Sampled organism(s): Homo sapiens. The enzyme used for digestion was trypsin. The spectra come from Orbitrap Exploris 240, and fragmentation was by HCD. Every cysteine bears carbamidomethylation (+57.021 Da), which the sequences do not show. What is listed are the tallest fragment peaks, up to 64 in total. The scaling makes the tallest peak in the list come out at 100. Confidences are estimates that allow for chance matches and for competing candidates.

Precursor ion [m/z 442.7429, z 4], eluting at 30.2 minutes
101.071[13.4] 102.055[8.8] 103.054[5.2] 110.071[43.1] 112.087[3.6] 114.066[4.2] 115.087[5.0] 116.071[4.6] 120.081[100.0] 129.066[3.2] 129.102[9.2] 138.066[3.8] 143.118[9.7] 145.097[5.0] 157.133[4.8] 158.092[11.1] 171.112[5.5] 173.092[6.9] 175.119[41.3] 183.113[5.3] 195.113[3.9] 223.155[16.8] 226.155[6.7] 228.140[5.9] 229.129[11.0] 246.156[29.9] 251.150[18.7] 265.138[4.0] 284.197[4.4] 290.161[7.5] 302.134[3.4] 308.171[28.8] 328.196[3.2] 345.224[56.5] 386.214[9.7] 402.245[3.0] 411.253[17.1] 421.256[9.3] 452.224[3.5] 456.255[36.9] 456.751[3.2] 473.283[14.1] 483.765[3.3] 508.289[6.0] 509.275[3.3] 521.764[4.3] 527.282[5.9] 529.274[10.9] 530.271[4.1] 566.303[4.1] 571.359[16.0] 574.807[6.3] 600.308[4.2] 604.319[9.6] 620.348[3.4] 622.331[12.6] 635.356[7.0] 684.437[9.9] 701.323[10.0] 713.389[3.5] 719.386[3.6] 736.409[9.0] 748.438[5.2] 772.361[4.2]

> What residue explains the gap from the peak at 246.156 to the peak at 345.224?
Delta = 99.068; match: valine (V) (residue mass 99.068).

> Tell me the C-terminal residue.
It is arginine (R).

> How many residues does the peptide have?
Residues: 16.

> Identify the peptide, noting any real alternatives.
AVHISNPKTAEFQVAR - confident, 99%

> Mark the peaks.
101.071 [imm. Q], 102.055 [imm. E], 110.071 [imm. H], 112.087 [imm. R-NH3], 120.081 [imm. F], 143.118 [a2], 145.097 [TA-CO internal], 158.092 [y1-NH3], 171.112 [b2], 173.092 [TA internal], 175.119 [y1], 223.155 [HI-CO internal], 226.155 [PK internal], 229.129 [y2-NH3], 246.156 [y2], 251.150 [HI internal], 290.161 [b3-H2O], 302.134 [TAE internal], 308.171 [b3], 328.196 [y3-NH3], 345.224 [y3], 421.256 [b4], 452.224 [HISN internal], 456.255 [y4-NH3], 473.283 [y4], 508.289 [b5], 527.282 [PKTAE internal], 566.303 [y15+++], 574.807 [b11++], 604.319 [b6-H2O], 620.348 [y5], 622.331 [b6], 719.386 [b7]

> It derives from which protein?
Phenylalanine--tRNA ligase beta subunit (FARSB, Q9NSD9), residues 436 to 451.

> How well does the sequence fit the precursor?
The mass error is -0.2 ppm, as the calculated m/z is 442.7430.